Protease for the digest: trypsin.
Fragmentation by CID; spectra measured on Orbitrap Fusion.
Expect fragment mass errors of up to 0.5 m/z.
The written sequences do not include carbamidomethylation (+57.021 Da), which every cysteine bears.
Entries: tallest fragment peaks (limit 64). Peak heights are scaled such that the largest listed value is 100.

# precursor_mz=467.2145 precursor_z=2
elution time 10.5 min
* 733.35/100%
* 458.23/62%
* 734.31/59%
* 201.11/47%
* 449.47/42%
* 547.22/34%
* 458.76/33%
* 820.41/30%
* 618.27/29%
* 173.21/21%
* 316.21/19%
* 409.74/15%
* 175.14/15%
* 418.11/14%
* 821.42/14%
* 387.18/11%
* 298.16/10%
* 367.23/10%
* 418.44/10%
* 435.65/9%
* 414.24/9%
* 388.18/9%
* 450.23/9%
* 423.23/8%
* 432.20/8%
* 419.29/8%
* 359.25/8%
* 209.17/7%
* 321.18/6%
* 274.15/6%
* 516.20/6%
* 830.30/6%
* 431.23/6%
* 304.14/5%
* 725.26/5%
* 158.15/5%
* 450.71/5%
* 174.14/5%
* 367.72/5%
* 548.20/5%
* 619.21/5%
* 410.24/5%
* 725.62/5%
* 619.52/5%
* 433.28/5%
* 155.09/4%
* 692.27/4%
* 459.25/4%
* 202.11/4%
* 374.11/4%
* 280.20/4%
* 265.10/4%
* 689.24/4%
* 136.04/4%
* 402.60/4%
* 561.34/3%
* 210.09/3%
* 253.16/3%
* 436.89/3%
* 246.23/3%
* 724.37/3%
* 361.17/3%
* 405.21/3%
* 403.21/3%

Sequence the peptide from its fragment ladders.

Precursor record: m/z 467.2145 | charge 2+ | neutral mass 932.414 Da.

Reading the y ions from the C-terminus, with water plus a proton (19.018) as the start:
y1 175.14: +156.12 = R
y2 304.14: +129.00 = E
y3 418.11: +113.97 = N
y4 547.22: +129.11 = E
y5 618.27: +71.05 = A
y6 733.35: +115.08 = D
y7 820.41: +87.06 = S
Going from the last y ion to the whole peptide (MH+): 113.01 = L/I

b series, read from the N-terminus, beginning at a proton (1.007):
b2 201.11: +200.10 = a gap that fits A + E, or L/I + S, or T + V (order open)
b3 316.21: +115.10 = D
b4 387.18: +70.97 = A
b5 516.20: +129.02 = E
What remains between the final b ion and the whole peptide (MH+, less water)? 399.21 = an unread stretch

The peptide LSDAENER is the match, with a theoretical mass of 932.420 Da. Telling L from I takes more than these masses.

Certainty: 99%
Annotation: {"y6": 733.35, "parent-H2O 2+": 458.23, "y6 M+1": 734.31, "b2": 201.11, "y4": 547.22, "y7": 820.41, "y5": 618.27, "a2": 173.21, "b3": 316.21, "y1": 175.14, "y3": 418.11, "y7 M+1": 821.42, "b4": 387.18, "b3-H2O": 298.16, "y6 2+": 367.23, "a4": 359.25, "y4 2+": 274.15, "b5": 516.20, "y2": 304.14, "y1-NH3": 158.15, "y4 M+1": 548.20, "y5 M+1": 619.21}